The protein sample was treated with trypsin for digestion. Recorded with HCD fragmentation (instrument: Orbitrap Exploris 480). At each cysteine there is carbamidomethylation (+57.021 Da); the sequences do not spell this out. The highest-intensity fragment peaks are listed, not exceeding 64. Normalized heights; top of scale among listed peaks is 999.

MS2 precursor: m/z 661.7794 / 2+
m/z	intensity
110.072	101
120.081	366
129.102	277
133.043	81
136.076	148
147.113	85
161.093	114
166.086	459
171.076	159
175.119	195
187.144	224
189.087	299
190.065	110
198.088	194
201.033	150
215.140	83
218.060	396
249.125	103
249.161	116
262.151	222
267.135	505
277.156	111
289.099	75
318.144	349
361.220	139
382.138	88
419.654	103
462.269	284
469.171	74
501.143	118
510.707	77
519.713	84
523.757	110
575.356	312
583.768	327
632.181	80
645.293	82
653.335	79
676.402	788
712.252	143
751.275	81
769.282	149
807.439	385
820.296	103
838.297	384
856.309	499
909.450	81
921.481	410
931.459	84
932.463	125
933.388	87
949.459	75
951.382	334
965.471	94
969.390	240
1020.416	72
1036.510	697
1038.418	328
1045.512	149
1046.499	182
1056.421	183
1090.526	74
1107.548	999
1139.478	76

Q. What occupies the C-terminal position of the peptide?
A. Phenylalanine (F).

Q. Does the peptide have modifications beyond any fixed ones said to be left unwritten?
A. No, there is none to report.

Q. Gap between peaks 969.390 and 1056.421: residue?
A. Observed 87.031, residue mass 87.032, matched to serine (S).

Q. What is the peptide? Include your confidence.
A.
- EDHSQDGSLSTF - high

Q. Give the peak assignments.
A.
110.07 → imm. H
120.08 → imm. F
166.09 → y1
249.13 → y2-H2O
267.14 → y2
382.14 → b3
419.65 → b8-H2O²⁺
469.17 → b4
519.71 → b10-H2O²⁺
712.25 → b6
751.28 → b7-H2O
769.28 → b7
838.30 → b8-H2O
856.31 → b8
951.38 → b9-H2O
969.39 → b9
1038.42 → b10-H2O
1056.42 → b10
1139.48 → b11-H2O

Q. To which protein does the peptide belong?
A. Chondroitin sulfate proteoglycan 4 (Cspg4, Q8VHY0), residues 1414 to 1425.